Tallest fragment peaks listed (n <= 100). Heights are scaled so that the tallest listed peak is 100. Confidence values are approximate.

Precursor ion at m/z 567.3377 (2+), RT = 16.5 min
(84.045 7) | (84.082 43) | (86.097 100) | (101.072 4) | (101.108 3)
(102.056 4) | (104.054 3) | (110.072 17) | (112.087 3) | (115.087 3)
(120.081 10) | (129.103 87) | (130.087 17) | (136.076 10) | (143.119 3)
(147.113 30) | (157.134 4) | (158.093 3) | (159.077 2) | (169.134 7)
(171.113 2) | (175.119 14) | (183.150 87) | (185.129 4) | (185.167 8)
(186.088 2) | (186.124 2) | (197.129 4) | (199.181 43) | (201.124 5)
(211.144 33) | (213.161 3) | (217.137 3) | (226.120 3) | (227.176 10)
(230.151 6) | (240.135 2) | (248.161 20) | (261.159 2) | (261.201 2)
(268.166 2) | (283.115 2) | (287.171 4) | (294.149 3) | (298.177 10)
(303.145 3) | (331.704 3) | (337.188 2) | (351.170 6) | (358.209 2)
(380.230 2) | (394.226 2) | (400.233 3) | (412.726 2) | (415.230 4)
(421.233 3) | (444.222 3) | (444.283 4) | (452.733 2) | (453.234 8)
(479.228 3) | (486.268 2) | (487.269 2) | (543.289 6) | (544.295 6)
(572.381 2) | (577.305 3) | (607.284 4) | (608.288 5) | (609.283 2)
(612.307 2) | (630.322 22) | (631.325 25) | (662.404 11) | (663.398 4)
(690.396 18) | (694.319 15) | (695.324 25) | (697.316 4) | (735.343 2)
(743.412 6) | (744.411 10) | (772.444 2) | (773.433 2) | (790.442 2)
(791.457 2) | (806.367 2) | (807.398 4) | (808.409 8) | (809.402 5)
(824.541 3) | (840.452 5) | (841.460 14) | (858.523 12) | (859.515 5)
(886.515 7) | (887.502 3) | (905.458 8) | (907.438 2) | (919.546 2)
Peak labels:
m/z 147.113: y1
m/z 248.161: y2
m/z 444.283: y4
m/z 577.305: b5
m/z 690.396: b6
m/z 394.226: b7^2+
m/z 886.515: b8
m/z 129.103: y1-H2O
m/z 130.087: y1-NH3
m/z 230.151: y2-H2O
m/z 303.145: b2-NH3
m/z 337.188: b6-NH3^2+
m/z 662.404: a6
m/z 858.523: a8
m/z 268.166: int(GIP)
m/z 298.177: int(PVT)
m/z 84.082: imm(K-NH3)
m/z 86.097: imm(L/I)
m/z 101.108: imm(K)
m/z 112.087: imm(R-NH3)
m/z 136.076: imm(Y)
Candidate sequences:
1. YRISGIPVTK | 99%
Formula: C52H88N14O14; Precursor mass error: +0.4 ppm; Intensity explained: 41%; Taxon: Nitrospira moscoviensis; Measured neutral mass: 1132.661 Da; Order not shown by the fragments: Y1-G5
Probable co-eluting peptide: LLPLSGAGAGM(+15.99)K, 2+, precursor 565.82. Ions: b2 227.176, y2 294.149, y3 351.170, y5 479.228, y7 607.284, y8 694.319

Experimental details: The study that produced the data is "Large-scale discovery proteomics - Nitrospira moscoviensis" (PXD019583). In terms of species, the sample is from Nitrospira moscoviensis. Sample conditions: strain: M-1; genome: NZ_CP011801.1; material: cells; medium: NOB mineral salts medium with nitrite; setting: membrane bioreactor, steady state; extract: membrane protein fraction (DDM solubilised). The enzyme used for digestion was trypsin. Source instrument: Q Exactive.